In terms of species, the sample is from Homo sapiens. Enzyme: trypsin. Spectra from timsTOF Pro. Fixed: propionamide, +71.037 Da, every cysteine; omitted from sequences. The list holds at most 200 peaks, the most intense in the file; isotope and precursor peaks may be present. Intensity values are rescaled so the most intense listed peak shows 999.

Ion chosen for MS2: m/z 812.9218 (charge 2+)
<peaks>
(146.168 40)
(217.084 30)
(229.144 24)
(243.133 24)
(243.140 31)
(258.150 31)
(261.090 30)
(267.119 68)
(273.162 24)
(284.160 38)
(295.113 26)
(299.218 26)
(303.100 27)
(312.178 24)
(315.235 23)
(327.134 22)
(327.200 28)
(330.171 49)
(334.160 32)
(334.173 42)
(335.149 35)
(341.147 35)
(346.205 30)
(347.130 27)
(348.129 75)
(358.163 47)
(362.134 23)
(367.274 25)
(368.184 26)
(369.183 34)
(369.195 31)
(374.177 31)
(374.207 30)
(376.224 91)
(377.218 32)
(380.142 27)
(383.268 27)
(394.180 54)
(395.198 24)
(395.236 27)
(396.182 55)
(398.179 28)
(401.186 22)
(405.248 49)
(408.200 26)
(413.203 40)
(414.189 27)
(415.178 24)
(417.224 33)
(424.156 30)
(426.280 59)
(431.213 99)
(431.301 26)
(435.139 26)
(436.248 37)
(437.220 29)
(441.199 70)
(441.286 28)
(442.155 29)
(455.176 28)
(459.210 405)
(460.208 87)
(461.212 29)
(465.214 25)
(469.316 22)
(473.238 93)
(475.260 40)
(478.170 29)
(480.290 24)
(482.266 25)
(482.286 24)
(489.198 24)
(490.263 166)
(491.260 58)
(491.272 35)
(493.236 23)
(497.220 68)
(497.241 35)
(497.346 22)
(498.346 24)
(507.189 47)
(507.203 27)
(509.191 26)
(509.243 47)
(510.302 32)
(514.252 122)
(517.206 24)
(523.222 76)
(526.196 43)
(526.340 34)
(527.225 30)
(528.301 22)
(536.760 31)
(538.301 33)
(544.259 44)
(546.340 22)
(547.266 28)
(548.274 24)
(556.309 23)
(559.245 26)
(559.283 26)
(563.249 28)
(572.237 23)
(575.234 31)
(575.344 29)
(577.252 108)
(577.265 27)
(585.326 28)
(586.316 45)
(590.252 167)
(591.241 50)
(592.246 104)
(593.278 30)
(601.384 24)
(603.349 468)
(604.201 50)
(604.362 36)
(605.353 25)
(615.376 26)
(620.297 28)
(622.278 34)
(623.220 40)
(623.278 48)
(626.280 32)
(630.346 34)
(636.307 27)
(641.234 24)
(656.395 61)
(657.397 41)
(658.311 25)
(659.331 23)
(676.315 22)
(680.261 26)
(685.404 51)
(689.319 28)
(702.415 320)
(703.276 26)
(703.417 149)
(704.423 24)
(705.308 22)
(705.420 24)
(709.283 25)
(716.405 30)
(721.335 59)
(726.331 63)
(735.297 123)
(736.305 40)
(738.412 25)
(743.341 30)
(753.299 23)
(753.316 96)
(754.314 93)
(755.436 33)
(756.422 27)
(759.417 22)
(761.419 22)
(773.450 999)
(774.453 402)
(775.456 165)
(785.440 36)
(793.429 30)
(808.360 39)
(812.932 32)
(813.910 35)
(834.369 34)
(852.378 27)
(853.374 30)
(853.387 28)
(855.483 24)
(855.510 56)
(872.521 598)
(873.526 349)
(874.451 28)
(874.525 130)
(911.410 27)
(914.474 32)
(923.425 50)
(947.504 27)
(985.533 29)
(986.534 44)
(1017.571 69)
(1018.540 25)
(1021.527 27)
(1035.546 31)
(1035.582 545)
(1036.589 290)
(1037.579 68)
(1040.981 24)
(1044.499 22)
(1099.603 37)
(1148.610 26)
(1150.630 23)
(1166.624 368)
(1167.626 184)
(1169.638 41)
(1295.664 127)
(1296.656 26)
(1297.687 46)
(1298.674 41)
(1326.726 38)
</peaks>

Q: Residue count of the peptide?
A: Length: 14 residues.

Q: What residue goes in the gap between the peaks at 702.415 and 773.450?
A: The match is alanine (A): gap 71.035, residue mass 71.037.

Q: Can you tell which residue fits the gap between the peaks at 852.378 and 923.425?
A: Between the peaks lies a gap of 71.047, matching alanine (A), for which the residue mass is 71.037.

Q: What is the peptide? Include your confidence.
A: TDLEMYVAVLNTQK
Match confidence: 99%

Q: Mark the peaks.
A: 773.450 (y7), 872.521 (y8), 1035.582 (y9), 603.349 (y5), 459.210 (b4), 774.453 (y7 13C), 1166.624 (y10), 873.526 (y8 13C), 702.415 (y6), 1036.589 (y9 13C), 1167.626 (y10 13C), 590.252 (b5), 490.263 (y4), 775.456 (y7 13C2), 703.417 (y6 13C), 874.525 (y8 13C2), 1295.664 (y11), 735.297 (b6-H2O), 431.213 (a4), 753.316 (b6), 473.238 (y4-NH3), 754.314 (b6 13C), 376.224 (y3), 523.222 (int. EMYV), 441.199 (b4-H2O), 1017.571 (y9-H2O), 267.119 (int. MY-CO), 855.510 (y8-NH3), 394.180 (int. MYV), 923.425 (b8), 330.171 (b3), 358.163 (int. DLE), 586.316 (y5-NH3), 736.305 (b6-H2O 13C), 834.369 (b7-H2O), 755.436 (y7-H2O), 374.177 (int. LEM), 258.150 (y2-NH3), 217.084 (b2), 261.090 (int. EM), 424.156 (int. EMY), 853.387 (b7 13C), 383.268 (int. VAVL), 756.422 (y7-NH3), 852.378 (b7), 1148.610 (y10-H2O), 295.113 (int. MY), 1296.656 (y11 13C), 465.214 (int. MYVA), 704.423 (y6 13C2), 243.133 (int. LE), 572.237 (b5-H2O)

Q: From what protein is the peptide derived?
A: Rab GTPase-binding effector protein 1 (RABEP1, Q15276), residues 232 to 245.

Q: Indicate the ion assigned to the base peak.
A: The peak at m/z 773.450 comes from y7, that is, the last 7 residues (AVLNTQK), charge 1+.